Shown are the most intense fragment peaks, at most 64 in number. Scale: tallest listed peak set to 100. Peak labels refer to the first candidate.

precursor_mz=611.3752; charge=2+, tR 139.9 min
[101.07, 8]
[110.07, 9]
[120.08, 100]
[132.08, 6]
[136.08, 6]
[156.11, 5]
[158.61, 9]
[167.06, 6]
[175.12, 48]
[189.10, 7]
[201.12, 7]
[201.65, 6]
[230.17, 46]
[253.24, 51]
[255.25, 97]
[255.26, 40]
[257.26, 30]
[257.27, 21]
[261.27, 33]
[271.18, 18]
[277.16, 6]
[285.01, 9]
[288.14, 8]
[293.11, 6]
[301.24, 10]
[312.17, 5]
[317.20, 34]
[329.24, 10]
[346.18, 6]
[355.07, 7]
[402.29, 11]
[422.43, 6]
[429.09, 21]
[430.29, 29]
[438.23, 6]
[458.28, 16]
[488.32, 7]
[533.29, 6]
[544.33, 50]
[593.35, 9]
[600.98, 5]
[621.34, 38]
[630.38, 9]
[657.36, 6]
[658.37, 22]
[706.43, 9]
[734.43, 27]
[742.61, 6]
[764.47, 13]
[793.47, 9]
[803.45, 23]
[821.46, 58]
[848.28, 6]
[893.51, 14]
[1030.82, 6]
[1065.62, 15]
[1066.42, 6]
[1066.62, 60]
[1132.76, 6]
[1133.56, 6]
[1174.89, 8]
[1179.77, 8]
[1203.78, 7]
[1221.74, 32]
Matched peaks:
136.08  Y immonium
175.12  y1
230.17  whole tag
271.18  y2-NH3
301.24  a1
329.24  b1
430.29  a2
458.28  b2
488.32  y4
593.35  a3
621.34  b3
706.43  a4
734.43  b4
764.47  y6
793.47  a5
803.45  b5-H2O
821.46  b5
893.51  y7
1221.74  precursor
Candidate: (+229.16)-VEYLSLLR
Confidence in the match: high
Other possibilities: none found
Modified residues: a TMT 6/10/11-plex tag on the N-terminus | Chemical formula: C54[13C]4H97N12[15N]O15 | Calculated mass: 1220.7332 Da | Explained intensity: 35% | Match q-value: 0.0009 | Protein: NOP2 nucleolar protein homolog (yeast) (A0A3Q2DKW4) | Residues: 286-293 | Protein's organism: Cyprinodon variegatus | Observed mass: 1220.736 Da

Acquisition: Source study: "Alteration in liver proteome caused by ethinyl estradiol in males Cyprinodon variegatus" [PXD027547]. The sample was sourced from Cyprinodon variegatus. Sample conditions: run type: fraction series; material: liver; sex: male; TMT mix: 5 ethinyl estradiol 100 ng/L pools and 5 solvent control (DMSO) pools; time: 7 days exposure. The peptides result from digestion with trypsin. Instrument: LTQ Orbitrap Elite.